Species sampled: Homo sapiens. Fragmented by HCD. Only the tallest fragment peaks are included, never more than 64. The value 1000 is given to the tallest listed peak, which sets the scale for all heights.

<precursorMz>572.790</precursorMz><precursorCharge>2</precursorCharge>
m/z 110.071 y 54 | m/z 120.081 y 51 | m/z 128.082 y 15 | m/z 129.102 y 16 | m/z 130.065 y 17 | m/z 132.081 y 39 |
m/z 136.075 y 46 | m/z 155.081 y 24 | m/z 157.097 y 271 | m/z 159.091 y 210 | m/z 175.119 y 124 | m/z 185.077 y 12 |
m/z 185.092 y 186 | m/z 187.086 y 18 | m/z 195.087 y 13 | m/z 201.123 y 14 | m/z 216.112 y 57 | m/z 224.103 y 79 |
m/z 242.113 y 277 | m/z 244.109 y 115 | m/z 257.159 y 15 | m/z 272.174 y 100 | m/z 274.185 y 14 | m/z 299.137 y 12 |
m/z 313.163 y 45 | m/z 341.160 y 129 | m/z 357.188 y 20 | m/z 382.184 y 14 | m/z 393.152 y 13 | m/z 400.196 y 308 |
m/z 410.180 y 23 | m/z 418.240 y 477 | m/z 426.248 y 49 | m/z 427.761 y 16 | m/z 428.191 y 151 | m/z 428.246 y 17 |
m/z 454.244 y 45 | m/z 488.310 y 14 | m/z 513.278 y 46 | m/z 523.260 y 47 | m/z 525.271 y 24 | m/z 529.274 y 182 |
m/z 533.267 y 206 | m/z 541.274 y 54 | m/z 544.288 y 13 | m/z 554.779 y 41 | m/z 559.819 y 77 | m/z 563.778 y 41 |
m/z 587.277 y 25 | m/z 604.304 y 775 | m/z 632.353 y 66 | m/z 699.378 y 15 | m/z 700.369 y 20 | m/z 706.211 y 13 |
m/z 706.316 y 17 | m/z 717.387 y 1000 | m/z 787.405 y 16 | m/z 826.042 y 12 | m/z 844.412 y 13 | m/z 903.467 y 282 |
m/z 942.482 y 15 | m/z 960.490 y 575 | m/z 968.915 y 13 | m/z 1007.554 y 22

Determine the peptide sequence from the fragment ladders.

At charge 2+, a precursor m/z of 572.790 gives a neutral mass of 1143.565 Da.

From the C-terminus, the y series, with water plus one proton (19.018) as its origin:
y1 175.119: +156.101 = R
y2 274.185: +99.066 = V
y4 418.240: +144.055 = a gap, perhaps G + S
y5 533.267: +115.027 = D
y6 604.304: +71.037 = A
y7 717.387: +113.083 = L/I
y8 903.467: +186.080 = W
y9 960.490: +57.023 = G
Difference between MH+ and the last y ion: 184.08 = a gap, perhaps P + S

With a proton (1.007) as the starting point, the b ladder from the N-terminus reads:
b2 185.092: +184.085 = a gap, perhaps P + S
b3 242.113: +57.021 = G
b4 428.191: +186.078 = W
b5 541.274: +113.083 = L/I

Combined: {184.085}GWLAD{144.055}VR. These steps give only the mass of each gap. L is written for L/I.

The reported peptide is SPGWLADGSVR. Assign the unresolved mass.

184.085 = SP (calculated 184.085)
144.055 = GS (calculated 144.053)
The whole peptide comes to 1143.567 Da, against 1143.565 measured.

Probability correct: 0.99
What each peak is:
internal-PG	155.081
a2	157.097
imm. W	159.091
y1	175.119
b2	185.092
internal-GW-CO	216.112
b3-H2O	224.103
b3	242.113
internal-GW	244.109
y2-NH3	257.159
y2	274.185
internal-PGW	341.160
a4	400.196
b4-H2O	410.180
y4	418.240
b4	428.191
internal-PGWL	454.244
a5	513.278
b5-H2O	523.260
y10^2+	529.274
y5	533.267
b5	541.274
y6-NH3	587.277
y6	604.304
y7-H2O	699.378
y7	717.387
y8	903.467
y9-H2O	942.482
y9	960.490